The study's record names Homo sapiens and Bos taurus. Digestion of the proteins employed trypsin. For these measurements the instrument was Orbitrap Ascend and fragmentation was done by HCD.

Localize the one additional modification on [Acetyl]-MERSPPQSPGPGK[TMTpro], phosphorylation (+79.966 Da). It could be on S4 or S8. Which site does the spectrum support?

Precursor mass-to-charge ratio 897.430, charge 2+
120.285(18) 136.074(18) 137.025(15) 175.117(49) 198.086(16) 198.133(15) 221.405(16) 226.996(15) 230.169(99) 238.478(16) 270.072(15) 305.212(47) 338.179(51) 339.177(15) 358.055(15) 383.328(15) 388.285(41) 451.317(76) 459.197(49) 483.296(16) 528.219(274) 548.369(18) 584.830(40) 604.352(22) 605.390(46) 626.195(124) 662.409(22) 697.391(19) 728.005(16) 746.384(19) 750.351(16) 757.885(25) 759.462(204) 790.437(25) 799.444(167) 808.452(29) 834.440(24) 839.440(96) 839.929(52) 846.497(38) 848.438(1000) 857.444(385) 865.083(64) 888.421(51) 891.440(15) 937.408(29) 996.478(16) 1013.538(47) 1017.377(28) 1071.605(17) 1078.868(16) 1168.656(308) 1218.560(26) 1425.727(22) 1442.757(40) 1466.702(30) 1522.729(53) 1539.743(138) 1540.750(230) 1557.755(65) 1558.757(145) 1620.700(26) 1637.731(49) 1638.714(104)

y9++ at 584.830, b4 at 626.195 and y9 at 1168.656: consistent with S4, not with S8. S4 bears the modification, and the peptide is [Acetyl]-MERS[Phospho]PPQSPGPGK[TMTpro].

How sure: very high
Explained peaks: {"451.32": "y1 +K[TMTpro]", "605.39": "y3 +PG", "662.41": "y4 +G", "759.46": "y5 +P", "846.50": "y6 +S", "1071.61": "y8 +PQ", "1168.66": "y9 +P", "584.83": "y9++", "746.38": "y11++ +RS[Phospho]", "459.20": "b3 +[Acetyl]-MER", "626.20": "b4 +S[Phospho]", "697.39": "y11-H3PO4++", "528.22": "b4-H3PO4", "937.41": "b8-H3PO4", "1017.38": "b8-H2O", "848.44": "parent-H3PO4++", "888.42": "parent-H2O++", "305.21": "intact tag"}